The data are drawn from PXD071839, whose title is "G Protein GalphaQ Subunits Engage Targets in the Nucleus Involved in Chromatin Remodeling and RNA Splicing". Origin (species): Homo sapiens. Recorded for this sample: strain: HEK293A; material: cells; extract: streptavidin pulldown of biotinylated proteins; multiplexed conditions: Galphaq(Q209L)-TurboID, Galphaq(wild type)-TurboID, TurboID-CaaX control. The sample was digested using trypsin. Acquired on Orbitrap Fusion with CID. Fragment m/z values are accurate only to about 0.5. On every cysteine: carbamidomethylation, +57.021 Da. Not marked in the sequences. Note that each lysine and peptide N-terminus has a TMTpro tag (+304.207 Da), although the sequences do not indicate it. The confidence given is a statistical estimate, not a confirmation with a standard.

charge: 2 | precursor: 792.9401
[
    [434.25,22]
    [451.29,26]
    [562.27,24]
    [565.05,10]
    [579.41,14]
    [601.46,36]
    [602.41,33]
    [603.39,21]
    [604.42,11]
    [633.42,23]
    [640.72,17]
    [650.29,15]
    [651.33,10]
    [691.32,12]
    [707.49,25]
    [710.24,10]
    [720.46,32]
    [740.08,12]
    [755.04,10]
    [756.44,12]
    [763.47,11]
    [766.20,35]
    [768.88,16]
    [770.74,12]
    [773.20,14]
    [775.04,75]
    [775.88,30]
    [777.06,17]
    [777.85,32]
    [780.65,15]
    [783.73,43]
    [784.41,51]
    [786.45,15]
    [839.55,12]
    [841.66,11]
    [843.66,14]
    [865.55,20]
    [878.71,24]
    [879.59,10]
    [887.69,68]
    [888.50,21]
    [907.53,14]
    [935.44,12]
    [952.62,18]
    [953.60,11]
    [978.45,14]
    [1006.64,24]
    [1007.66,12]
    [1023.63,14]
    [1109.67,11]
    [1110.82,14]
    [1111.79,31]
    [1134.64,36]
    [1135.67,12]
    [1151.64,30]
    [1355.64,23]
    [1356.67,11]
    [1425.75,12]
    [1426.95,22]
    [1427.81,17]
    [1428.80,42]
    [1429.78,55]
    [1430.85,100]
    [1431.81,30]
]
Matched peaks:
- p-H2O++, 784.41
- b9, 1134.64
- b4, 720.46
- y9, 1151.64
- y1, 451.29
- y4, 707.49
- b6, 878.71
- b8, 1006.64
- b2, 562.27
- b3, 633.42
- b1, 434.25
- y6, 865.55
- y7, 952.62
- y3, 650.29
- y8, 1023.63
- y2, 579.41
- b9 isotope, 1135.67
- b8 isotope, 1007.66
- b7, 935.44
- y7 isotope, 953.60
- b6 isotope, 879.59
Proposed sequence: EQASASGAQK
ID confidence: near certain
Modifications: only the fixed ones; Formula: C54[13C]14H115N15[15N]4O23; Theoretical neutral mass: 1583.8764 Da; Cleavages seen: 8 of 9; Taxon: Homo sapiens; Residues the ladder does not order: A5-S6